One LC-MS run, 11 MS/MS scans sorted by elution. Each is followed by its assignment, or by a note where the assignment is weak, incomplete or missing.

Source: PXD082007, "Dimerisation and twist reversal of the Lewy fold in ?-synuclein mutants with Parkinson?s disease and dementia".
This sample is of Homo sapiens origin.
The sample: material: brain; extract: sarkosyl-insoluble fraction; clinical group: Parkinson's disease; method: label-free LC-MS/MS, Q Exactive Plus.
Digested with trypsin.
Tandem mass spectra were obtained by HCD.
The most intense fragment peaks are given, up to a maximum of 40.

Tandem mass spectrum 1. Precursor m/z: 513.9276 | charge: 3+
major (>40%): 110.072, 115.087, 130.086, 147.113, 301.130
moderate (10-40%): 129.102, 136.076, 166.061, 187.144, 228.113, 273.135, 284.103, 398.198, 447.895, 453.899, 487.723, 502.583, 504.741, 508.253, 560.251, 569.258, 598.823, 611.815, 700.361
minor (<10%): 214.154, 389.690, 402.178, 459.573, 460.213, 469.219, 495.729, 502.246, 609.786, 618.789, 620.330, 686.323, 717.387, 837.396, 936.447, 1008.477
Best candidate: YHTINGHNAEVR[Deamidated]K (90%)
Identified fragments:
ion	m/z
immonium H	110.072
y1-H2O	129.102
y1-NH3	130.086
immonium Y	136.076
y1	147.113
a2	273.135
b2	301.130
b3	402.178
y12³⁺	459.573
b8-H2O²⁺	460.213
b8²⁺	469.219
b9-H2O²⁺	495.729
b9²⁺	504.741
precursor-NH3³⁺	508.253
b10-H2O²⁺	560.251
b10²⁺	569.258
b11-H2O²⁺	609.786
y11-NH3²⁺	611.815
b11²⁺	618.789
y11²⁺	620.330
b6	686.323
y6-NH3	700.361
y6	717.387
b9	1008.477

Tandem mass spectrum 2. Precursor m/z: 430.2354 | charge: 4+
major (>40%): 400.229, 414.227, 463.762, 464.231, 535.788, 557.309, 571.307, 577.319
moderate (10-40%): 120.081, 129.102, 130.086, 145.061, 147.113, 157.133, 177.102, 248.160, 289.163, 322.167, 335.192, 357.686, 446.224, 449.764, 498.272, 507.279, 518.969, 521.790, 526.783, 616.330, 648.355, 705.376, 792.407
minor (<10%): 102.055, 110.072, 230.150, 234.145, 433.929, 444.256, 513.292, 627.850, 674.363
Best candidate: GR[Methyl]GSRDALVSGALESTK (40%) or GRGSR[Methyl]DALVSGALESTK (40%) or something unlisted (20%)
Identified fragments, taking the likeliest candidate:
ion	m/z
immonium E	102.055
y1-H2O	129.102
y1-NH3	130.086
int(GS)	145.061
y1	147.113
y2-H2O	230.150
y2	248.160
y5²⁺	289.163
b6²⁺	322.167
y3	335.192
b7²⁺	357.686
b8²⁺	414.227
y4-H2O	446.224
b9²⁺	463.762
y4	464.231
b10-H2O²⁺	498.272
b10²⁺	507.279
b11-H2O²⁺	526.783
b11²⁺	535.788
b12²⁺	571.307
y5	577.319
b13²⁺	627.850
y6	648.355
y7	705.376
y8	792.407

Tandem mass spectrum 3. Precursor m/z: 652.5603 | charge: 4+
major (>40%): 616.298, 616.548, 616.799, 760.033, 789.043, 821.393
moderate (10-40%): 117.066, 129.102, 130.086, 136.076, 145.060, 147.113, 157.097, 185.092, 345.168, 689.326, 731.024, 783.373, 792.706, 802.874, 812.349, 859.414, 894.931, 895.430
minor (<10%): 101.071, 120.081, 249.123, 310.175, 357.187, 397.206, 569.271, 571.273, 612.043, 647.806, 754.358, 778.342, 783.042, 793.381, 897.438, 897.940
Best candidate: REAPDQDPGGPRAQELAQ[Deamidated]PGDLC[Carbamidomethyl]K as its M+1 isotope (85%) or REAPDQDPGGPRAQELAQPGDLC[Carbamidomethyl]K as its M+2 isotope (5%)
Identified fragments, taking the likeliest candidate:
ion	m/z
immonium Q	101.071
y1-H2O	129.102
y1-NH3	130.086
y1	147.113
y6²⁺	345.168
b3	357.187
b5	569.271
precursor-H2O⁴⁺	647.806
y6	689.326
b15²⁺	802.874
b7	812.349
b16²⁺	859.414
b17²⁺	894.931
b17²⁺ M+1	895.430
y17²⁺	897.940

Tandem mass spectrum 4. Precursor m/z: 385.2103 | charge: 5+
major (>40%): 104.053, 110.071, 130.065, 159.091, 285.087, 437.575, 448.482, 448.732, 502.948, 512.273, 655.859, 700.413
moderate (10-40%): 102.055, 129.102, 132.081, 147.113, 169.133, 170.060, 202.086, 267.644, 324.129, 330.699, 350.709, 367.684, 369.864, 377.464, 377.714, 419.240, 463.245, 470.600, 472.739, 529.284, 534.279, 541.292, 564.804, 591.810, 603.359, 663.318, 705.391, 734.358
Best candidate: IWDPVHRVALAEAC[Carbamidomethyl]RK as its M+1 isotope (99%)
Identified fragments:
ion	m/z
immonium E	102.055
immonium H	110.071
y1-H2O	129.102
y1	147.113
immonium W	159.091
y4²⁺	267.644
y6²⁺	367.684
y11³⁺	437.575
y3	463.245
y12³⁺	470.600
y13³⁺	502.948
b9-NH3²⁺	529.284
y4	534.279
y14³⁺	541.292
y11²⁺	655.859
y5	663.318
y12²⁺	705.391
y6	734.358

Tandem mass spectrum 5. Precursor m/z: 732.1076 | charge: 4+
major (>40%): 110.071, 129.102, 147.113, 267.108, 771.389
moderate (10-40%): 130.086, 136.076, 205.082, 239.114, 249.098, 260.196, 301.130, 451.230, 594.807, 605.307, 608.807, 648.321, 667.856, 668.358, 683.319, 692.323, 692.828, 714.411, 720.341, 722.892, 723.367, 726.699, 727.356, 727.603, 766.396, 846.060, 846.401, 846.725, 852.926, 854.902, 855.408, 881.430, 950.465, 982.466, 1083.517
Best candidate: HEALKENGVTHPIDYHTTDYVDEIK as its M+1 isotope (99%)
Identified fragments:
ion	m/z
immonium H	110.071
y1-H2O	129.102
y1-NH3	130.086
immonium Y	136.076
y1	147.113
a2	239.114
b2-H2O	249.098
y2	260.196
b2	267.108
int(YH)	301.130
b4	451.230
b11²⁺	608.807
b17³⁺	648.321
y11-H2O²⁺	683.319
y11²⁺	692.323
y11²⁺ M+1	692.828
b19³⁺	720.341
precursor-H2O⁴⁺	727.356
precursor-NH3⁴⁺	727.603
y6	766.396
b14²⁺	771.389
b22³⁺	846.060
b22³⁺ M+1	846.401
b15²⁺	852.926
y14²⁺	854.902
y14²⁺ M+1	855.408
y7	881.430
y8	982.466
y9	1083.517

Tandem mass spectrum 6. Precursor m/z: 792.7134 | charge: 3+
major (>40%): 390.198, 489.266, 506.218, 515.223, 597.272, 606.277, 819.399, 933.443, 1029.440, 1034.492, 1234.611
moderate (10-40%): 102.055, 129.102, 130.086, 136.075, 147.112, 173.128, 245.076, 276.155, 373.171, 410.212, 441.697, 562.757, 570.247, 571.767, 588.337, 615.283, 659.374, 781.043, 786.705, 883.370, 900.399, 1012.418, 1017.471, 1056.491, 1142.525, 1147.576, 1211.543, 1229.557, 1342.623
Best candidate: QAARC[Carbamidomethyl]PTDELSLTNC[Carbamidomethyl]AVVNEK (99%)
Identified fragments:
ion	m/z
immonium E	102.055
y1-H2O	129.102
y1-NH3	130.086
y1	147.112
int(DE)	245.076
y2	276.155
y3-NH3	373.171
y3	390.198
b8-H2O²⁺	441.697
y4	489.266
b9-H2O²⁺	506.218
b9²⁺	515.223
b10-H2O²⁺	562.757
b5-NH3	570.247
b10²⁺	571.767
y5	588.337
b11-H2O²⁺	606.277
b11²⁺	615.283
y6	659.374
precursor-H2O³⁺	786.705
y7	819.399
b8-NH3	883.370
b8	900.399
y8	933.443
b9-NH3	1012.418
y9-NH3	1017.471
b9	1029.440
y9	1034.492
b10	1142.525
y10	1147.576
b11-H2O	1211.543
b11	1229.557
y11	1234.611

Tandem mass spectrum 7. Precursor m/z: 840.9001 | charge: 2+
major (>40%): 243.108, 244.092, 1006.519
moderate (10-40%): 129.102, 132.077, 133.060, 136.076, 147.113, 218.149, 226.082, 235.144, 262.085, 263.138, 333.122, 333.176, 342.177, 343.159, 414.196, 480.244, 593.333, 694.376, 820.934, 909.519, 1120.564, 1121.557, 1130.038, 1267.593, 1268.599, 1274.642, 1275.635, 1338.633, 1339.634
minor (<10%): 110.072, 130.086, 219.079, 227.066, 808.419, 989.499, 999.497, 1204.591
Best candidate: N[Deamidated]QVAM[Oxidation]NPTNTIFDAK (85%) or NQ[Deamidated]VAM[Oxidation]NPTNTIFDAK (15%)
Identified fragments, taking the likeliest candidate:
ion	m/z
y1-H2O	129.102
y1-NH3	130.086
y1	147.113
y2	218.149
int(AM[Oxidation])	219.079
b2-H2O	226.082
b2-NH3	227.066
b2	244.092
int(M[Oxidation]N)	262.085
int(AM[Oxidation]N)	333.122
y3	333.176
b3	343.159
b4	414.196
y4	480.244
y5	593.333
y6	694.376
y7	808.419
y9-NH3	989.499
y9	1006.519
y10	1120.564
y11	1267.593
y11 M+1	1268.599
y12-CH4SO	1274.642
y12-CH4SO M+1	1275.635
y12	1338.633
y12 M+1	1339.634

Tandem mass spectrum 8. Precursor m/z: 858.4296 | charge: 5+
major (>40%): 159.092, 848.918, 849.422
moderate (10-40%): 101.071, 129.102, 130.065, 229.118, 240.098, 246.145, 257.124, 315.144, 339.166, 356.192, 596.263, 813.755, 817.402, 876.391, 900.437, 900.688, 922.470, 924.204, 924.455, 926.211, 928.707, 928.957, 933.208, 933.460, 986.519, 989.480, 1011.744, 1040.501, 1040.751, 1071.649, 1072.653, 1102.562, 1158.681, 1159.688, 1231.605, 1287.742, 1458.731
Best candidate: WQNVHFHRSGSPTVPIKPPC[Carbamidomethyl]IPN[Deamidated]GKENFSGGTSLWQNI (40%) or WQNVHFHRSGSPTVPIKPPC[Carbamidomethyl]IPNGKENFSGGTSLWQNI as its M+1 isotope (10%) or WQNVHFHRSGSPTVPIKPPC[Carbamidomethyl]IPNGKEN[Deamidated]FSGGTSLWQNI (10%) or something unlisted (40%)
Identified fragments, taking the likeliest candidate:
ion	m/z
immonium Q	101.071
immonium W	159.092
y2-NH3	229.118
y2	246.145
b2	315.144
y3-H2O	356.192
b21³⁺	813.755
b14²⁺	817.402
b16²⁺	922.470
b17²⁺	986.519

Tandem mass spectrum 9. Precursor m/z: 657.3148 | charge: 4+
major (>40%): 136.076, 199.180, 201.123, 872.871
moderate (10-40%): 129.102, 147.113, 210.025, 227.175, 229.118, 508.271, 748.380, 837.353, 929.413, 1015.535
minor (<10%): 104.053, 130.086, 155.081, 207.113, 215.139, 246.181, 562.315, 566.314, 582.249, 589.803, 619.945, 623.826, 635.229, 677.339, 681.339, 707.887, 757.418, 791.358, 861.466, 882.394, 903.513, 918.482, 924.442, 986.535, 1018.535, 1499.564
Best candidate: DLYANTVLSGGSTM[Oxidation]YPGIADRMQK plus a sodium ion in place of a proton (+21.982 Da), site not determined (40%) or something unlisted (60%)
Identified fragments:
ion	m/z
immonium M	104.053
y1-H2O	129.102
y1-NH3	130.086
immonium Y	136.076
y1	147.113
y9²⁺	508.271
y4	562.315
y10²⁺	589.803
y5	677.339
y6	748.380
y7	861.466
y8	918.482
y9	1015.535

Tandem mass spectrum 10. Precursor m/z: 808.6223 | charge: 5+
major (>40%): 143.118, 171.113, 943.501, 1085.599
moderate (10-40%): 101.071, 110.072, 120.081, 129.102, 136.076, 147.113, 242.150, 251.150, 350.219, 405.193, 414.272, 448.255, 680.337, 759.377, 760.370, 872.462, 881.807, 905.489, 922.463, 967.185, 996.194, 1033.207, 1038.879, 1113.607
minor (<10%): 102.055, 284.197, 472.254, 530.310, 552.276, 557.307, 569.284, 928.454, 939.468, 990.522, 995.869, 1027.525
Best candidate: VAGIESHSELQISRQQNELAELHANLARALQQVQ[Deamidated]EK (35%) or VAGIESHSELQISRQQNELAELHANLARALQ[Deamidated]QVQEK (5%) or VAGIESHSELQISRQQNELAELHANLARALQQ[Deamidated]VQEK (5%) or something unlisted (55%)
Identified fragments, taking the likeliest candidate:
ion	m/z
immonium Q	101.071
immonium E	102.055
immonium H	110.072
y1-H2O	129.102
a2	143.118
y1	147.113
b2	171.113
int(AGI)	242.150
y3	405.193
y6	760.370
b17²⁺	939.468

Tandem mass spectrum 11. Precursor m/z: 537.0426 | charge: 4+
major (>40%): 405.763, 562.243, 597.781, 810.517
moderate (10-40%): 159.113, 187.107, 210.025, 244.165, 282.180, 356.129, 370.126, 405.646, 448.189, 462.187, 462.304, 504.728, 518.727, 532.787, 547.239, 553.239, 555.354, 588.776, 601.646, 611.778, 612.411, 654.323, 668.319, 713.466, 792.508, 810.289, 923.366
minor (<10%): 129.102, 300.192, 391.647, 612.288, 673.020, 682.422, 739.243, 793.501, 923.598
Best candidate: AELS[Phospho]EEALLSVLPTIRVPK (85%) or something unlisted (15%)
Identified fragments:
ion	m/z
y1-H2O	129.102
int(SV-CO)	159.113
int(SV)	187.107
y2	244.165
int(LSV-H2O)	282.180
int(LSV)	300.192
y7²⁺	405.763
y8²⁺	462.304
precursor-NH3⁴⁺	532.787
y10²⁺	555.354
y5	612.411
y6	713.466
y7-H2O	792.508
b7	810.289
y7	810.517
b8	923.366
y8	923.598